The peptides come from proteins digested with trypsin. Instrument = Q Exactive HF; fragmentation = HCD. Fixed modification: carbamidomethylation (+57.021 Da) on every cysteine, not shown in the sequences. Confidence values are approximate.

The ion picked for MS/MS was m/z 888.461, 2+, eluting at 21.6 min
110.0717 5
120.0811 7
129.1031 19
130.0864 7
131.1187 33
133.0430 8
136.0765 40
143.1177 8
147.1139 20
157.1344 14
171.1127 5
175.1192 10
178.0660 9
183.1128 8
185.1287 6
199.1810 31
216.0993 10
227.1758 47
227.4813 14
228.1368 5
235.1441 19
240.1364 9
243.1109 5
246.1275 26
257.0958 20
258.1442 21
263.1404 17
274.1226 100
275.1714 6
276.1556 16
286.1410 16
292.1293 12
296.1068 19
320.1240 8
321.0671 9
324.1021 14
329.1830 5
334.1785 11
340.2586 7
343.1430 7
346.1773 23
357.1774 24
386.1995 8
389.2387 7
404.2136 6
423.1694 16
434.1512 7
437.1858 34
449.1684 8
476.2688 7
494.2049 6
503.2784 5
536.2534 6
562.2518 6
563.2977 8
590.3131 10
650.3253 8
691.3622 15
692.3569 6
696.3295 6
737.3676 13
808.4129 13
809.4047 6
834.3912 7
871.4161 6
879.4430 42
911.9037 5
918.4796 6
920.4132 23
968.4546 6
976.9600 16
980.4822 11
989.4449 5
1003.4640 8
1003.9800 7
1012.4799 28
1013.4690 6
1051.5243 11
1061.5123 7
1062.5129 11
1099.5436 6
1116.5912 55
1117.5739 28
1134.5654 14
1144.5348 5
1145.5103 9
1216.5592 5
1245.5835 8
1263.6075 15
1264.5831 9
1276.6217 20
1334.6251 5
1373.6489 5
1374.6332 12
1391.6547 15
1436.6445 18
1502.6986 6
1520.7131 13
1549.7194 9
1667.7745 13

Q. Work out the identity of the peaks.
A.
| m/z | ion |
|---|---|
| 129.1031 | y1-H2O |
| 130.0864 | y1-NH3 |
| 133.0430 | imm. C(cam) |
| 147.1139 | y1 |
| 199.1810 | a2 |
| 227.1758 | b2 |
| 258.1442 | y2-NH3 |
| 275.1714 | y2 |
| 329.1830 | internal TNI |
| 340.2586 | b3 |
| 357.1774 | internal VEQ |
| 386.1995 | y3-H2O |
| 404.2136 | y3 |
| 434.1512 | internal ICC |
| 503.2784 | y4 |
| 590.3131 | y5 |
| 691.3622 | y6 |
| 879.4430 | prec-H2O++ |
| 918.4796 | y8 |
| 1116.5912 | y10 |
| 1276.6217 | y11 |
| 1436.6445 | y12 |
| 1549.7194 | y13 |

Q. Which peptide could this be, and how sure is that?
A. {"ILICCPTNITSVEQK": "99%"}

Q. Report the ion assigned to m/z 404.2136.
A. The peak at m/z 404.2136 is assigned to y3, which represents the last 3 residues (EQK), charge 1+.

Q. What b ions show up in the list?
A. b2 and b3.

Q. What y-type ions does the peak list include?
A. y1, y2, y3, y4, y5, y6, y8, y10, y11, y12 and y13.